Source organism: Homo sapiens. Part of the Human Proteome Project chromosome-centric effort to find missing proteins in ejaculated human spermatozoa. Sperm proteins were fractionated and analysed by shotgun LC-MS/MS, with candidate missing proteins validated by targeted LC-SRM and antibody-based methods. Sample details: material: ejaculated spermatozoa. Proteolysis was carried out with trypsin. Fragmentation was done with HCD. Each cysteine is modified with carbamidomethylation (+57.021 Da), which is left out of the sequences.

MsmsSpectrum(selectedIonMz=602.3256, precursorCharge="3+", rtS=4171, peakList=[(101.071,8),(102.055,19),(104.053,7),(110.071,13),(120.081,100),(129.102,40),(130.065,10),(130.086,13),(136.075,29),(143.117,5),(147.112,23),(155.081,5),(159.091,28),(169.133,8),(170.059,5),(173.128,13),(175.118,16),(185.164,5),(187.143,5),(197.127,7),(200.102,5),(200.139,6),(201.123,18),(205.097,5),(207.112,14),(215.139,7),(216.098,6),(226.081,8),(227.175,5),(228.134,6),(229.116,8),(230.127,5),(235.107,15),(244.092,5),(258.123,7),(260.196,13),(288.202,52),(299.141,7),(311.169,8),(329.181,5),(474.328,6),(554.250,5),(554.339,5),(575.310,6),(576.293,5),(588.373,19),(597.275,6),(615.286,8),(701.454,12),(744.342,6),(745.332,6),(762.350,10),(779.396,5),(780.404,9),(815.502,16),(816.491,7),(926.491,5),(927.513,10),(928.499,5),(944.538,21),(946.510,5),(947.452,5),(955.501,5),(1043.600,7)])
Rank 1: WAAQTGFVENINTILK [99%]
Mods: none; Error: +1.7 ppm; Matched intensity: 64%; Cleavages seen: 11 of 15; From protein: Adenylate kinase 7 (AK7, Q96M32); Protein positions: 342-357; Species: Homo sapiens; Measured neutral mass: 1803.955 Da; Order taken from the database: W1-A2, A3-G6
Interpreted peaks:
147.112: y1
260.196: y2
187.143: y3++
474.328: y4
588.373: y5
701.454: y6
815.502: y7
944.538: y8
1043.600: y9
258.123: b2
615.286: b6
762.350: b7
129.102: y1-H2O
130.086: y1-NH3
927.513: y8-NH3
597.275: b6-H2O
744.342: b7-H2O
745.332: b7-NH3
230.127: a2
197.127: internal TI-H2O
200.102: internal AQ
200.139: internal NI-CO
201.123: internal VE-CO
205.097: internal GF
215.139: internal TI
216.098: internal NT
226.081: internal EN-H2O
227.175: internal IL
228.134: internal NI
229.116: internal VE
244.092: internal EN
311.169: internal INT-H2O
329.181: internal INT
101.071: Imm-Q
102.055: Imm-E
120.081: Imm-F
159.091: Imm-W